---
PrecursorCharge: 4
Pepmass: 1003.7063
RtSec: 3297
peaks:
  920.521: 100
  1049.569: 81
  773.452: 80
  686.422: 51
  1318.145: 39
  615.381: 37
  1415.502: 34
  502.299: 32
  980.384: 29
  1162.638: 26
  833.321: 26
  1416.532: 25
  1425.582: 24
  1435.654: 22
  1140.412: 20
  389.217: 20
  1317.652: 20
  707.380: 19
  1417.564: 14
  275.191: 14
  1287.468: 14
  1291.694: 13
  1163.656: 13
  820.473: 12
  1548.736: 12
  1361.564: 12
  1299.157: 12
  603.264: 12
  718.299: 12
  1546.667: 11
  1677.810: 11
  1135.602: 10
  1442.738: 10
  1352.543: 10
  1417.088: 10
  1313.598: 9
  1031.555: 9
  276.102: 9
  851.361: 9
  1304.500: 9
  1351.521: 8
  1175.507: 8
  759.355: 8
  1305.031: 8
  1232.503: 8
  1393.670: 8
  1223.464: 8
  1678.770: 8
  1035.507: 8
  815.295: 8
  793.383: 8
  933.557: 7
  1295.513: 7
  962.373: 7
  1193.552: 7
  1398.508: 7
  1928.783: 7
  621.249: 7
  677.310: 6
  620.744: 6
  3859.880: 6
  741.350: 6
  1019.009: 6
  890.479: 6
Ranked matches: {"KTEEDDDFC(cam)M(ox)QPDTSLYKEDGSLEIEFSALLDVR": 0.99}
Mods: carbamidomethylation on C9 and oxidation on M10; Chemical formula: C171H263N41O66S2; Theoretical neutral mass: 4010.7925 Da; Error: +0.9 ppm; Explained intensity: 68%; Bond coverage: 20 of 33; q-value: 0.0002; From protein: Coilin (COIL, Q8RWK8); Organism: Arabidopsis thaliana; Stretches of unproven order: K1-E4, P12-L16, Y17-D20, G21-S22, D32-R34
Ion assignments:
920.52 y8
1049.57 y9
773.45 y7
686.42 y6
615.38 y5
1415.50 b11
502.30 y4
980.38 b8
1162.64 y10
833.32 b7
1425.58 b24^2
1140.41 b9
389.22 y3
1287.47 b10
1291.69 y11
1299.16 y23^2
603.26 b5
718.30 b6
1546.67 b26^2
1352.54 b23-17^2
1417.09 b24-17^2
1031.56 y9-18
276.10 internal-M(ox)Q
1304.50 b22^2
1351.52 b11-64
1175.51 y30^3
1232.50 b20^2
1223.46 b20-18^2
815.30 b7-18
1295.51 b22-18^2
962.37 b8-18
1398.51 b11-17
1928.78 b16

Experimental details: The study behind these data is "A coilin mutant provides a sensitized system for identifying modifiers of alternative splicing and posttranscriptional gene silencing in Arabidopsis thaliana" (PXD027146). Biological source: Arabidopsis thaliana. Experimental condition: strain: Col-0; material: seedlings; time: 2 weeks old. The digest was prepared with trypsin. The instrument was Q Exactive, and the fragmentation method was HCD.